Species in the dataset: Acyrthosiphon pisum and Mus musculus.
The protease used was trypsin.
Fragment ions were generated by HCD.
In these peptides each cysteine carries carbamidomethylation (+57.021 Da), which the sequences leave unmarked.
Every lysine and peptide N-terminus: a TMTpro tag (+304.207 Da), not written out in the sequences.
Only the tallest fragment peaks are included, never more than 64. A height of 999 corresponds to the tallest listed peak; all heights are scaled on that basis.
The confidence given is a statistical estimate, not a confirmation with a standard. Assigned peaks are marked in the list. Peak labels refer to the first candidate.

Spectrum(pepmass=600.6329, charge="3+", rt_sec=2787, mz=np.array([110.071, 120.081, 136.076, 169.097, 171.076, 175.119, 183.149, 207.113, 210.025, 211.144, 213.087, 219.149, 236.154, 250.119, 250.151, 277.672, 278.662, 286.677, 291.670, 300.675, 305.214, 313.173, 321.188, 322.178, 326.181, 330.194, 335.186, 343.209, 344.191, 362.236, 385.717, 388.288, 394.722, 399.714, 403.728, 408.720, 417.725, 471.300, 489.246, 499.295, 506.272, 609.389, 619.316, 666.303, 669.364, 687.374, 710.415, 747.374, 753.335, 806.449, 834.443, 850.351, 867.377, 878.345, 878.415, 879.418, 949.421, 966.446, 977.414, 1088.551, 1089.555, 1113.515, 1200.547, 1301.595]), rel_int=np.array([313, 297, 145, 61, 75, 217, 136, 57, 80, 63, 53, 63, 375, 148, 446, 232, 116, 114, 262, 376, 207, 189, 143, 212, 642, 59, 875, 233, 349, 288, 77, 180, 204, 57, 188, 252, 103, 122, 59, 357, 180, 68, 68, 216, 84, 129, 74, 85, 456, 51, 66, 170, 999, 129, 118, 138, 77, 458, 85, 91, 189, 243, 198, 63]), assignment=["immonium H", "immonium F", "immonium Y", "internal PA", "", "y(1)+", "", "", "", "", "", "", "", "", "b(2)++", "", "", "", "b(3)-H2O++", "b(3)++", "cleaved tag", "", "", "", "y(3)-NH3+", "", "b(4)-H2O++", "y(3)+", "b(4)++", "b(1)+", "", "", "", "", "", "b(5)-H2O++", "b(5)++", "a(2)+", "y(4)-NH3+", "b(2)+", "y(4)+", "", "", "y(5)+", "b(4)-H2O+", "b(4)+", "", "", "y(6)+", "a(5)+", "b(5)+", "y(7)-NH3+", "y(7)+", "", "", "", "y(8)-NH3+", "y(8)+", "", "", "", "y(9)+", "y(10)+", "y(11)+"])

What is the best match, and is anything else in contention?
- GHTSFVNSCYPAR | confident, 99%

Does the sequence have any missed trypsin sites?
Count: 0.